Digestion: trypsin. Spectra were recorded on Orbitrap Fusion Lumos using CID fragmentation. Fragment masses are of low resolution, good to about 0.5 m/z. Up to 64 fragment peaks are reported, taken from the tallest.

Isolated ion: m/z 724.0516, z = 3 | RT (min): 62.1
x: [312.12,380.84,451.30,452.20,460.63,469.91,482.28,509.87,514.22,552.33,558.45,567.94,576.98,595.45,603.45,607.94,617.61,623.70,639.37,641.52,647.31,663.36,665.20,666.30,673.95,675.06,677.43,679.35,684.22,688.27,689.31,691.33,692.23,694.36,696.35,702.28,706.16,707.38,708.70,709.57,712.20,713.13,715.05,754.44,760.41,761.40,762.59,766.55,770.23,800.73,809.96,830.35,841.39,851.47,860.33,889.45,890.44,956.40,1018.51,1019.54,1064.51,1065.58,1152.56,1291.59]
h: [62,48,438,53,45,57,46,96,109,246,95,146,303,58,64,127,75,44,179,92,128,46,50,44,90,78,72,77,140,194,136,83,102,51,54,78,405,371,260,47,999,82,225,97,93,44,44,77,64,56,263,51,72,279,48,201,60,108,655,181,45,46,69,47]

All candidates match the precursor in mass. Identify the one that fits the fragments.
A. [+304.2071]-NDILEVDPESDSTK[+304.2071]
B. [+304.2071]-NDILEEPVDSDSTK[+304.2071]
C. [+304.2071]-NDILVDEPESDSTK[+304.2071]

Final answer: B, [+304.2071]-NDILEEPVDSDSTK[+304.2071]. Matched ions (b and y): 11 for A, 15 for B and 9 for C.

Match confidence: high
Fragment ions:
451.30: y(1)
452.20: y(1) isotope
509.87: b(6)^2
552.33: y(2)
558.45: b(7)^2
567.94: y(8)-H2O^2
576.98: y(8)^2
607.94: b(8)^2
639.37: y(3)
641.52: y(9)^2
647.31: b(3)
706.16: y(10)^2
708.70: b(10)^2
754.44: y(4)
760.41: b(4)
761.40: b(4) isotope
766.55: b(11)^2
809.96: b(12)^2 or y(12)-H2O^2
841.39: y(5)
851.47: b(13)-H2O^2
860.33: b(13)^2
889.45: b(5)
890.44: b(5) isotope
956.40: y(6)
1018.51: b(6)
1019.54: b(6) isotope
1152.56: y(8)